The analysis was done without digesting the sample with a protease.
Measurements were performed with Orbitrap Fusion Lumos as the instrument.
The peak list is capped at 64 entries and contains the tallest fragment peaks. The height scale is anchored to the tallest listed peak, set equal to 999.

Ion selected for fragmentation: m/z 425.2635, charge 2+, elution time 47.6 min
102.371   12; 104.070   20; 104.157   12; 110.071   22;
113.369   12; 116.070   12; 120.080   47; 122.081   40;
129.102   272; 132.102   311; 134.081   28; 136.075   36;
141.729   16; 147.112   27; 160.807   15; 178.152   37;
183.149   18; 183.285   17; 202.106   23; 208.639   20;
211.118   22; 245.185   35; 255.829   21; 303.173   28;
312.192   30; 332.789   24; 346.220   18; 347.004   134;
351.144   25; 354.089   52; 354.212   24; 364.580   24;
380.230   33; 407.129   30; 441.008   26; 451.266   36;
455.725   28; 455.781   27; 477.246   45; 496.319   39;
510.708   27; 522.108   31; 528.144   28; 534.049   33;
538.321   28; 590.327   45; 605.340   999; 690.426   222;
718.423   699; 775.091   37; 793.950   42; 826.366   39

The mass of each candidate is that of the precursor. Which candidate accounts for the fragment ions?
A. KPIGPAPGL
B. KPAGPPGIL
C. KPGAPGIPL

B
Tally of matched b and y ions: 2 for A, 7 for B and 5 for C.

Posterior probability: 0.99
Interpreted peaks: y1 at 132.102, y2 at 245.185, b7(2+) at 303.173, b4 at 354.212, b5 at 451.266, internal PAGPPG at 477.246, b7 at 605.340, a8 at 690.426, b8 at 718.423